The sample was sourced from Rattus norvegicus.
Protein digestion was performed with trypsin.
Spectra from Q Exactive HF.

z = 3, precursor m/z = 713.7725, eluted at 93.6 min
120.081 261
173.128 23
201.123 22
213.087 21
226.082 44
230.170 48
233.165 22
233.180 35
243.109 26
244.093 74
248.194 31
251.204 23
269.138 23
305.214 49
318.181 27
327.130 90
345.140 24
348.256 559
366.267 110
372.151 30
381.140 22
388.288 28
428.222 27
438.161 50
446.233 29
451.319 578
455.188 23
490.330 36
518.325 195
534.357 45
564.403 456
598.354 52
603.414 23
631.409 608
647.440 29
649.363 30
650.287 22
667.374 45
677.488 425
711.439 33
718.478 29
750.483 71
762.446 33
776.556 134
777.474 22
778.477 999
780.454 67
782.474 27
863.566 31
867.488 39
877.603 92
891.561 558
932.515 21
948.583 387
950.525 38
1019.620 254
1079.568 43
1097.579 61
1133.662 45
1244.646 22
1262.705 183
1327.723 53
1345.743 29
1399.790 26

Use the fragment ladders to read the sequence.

The precursor at m/z 713.7725, charge 3+, has a neutral mass of 2138.296 Da.

Beginning at water plus a proton (19.018), read the y ions from the C-terminus:
y1 451.319: +432.301 = K(+304.21)
y2 564.403: +113.084 = L/I
y3 677.488: +113.085 = L/I
y4 776.556: +99.068 = V
y5 877.603: +101.047 = T
Whole peptide (MH+) minus the last y ion: 1261.70 = a stretch of undetermined residues

b ions read from the N-terminal end; the starting point is a proton (1.007):
b 518.325: +517.318 = maybe G + R, or N + V, after taking off the terminal +304.21; order not shown
b 631.409: +113.084 = L/I
b 778.477: +147.068 = F
b 891.561: +113.084 = L/I
b 948.583: +57.022 = G
b 1019.620: +71.037 = A
b 1133.662: +114.042 = N
b 1262.705: +129.043 = E

Combined: <gap 517.318>LFLGANETVLLK(tmtpro). These steps give only the mass of each gap. Any L could be I.

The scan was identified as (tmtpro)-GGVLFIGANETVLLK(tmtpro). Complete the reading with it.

Gap 517.318 -> (tmtpro)-GGV (517.318)
Total: 2138.296 Da calculated, 2138.296 Da from the precursor.

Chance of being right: 0.99
Peak annotations: 451.319: y1 | 564.403: y2 | 677.488: y3 | 776.556: y4 | 877.603: y5 | 518.325: b3 | 631.409: b4 | 778.477: b5 | 891.561: b6 | 948.583: b7 | 1019.620: b8 | 1133.662: b9 | 1262.705: b10 | 1345.743: b11-H2O | 490.330: a3 | 603.414: a4 | 750.483: a5 | 863.566: a6 | 173.128: internal TV-CO | 201.123: internal TV | 226.082: internal NE-H2O | 243.109: internal GAN | 244.093: internal NE | 318.181: internal FIG | 327.130: internal NET-H2O | 345.140: internal NET | 372.151: internal GANE | 120.081: Imm-F | 305.214: tag ion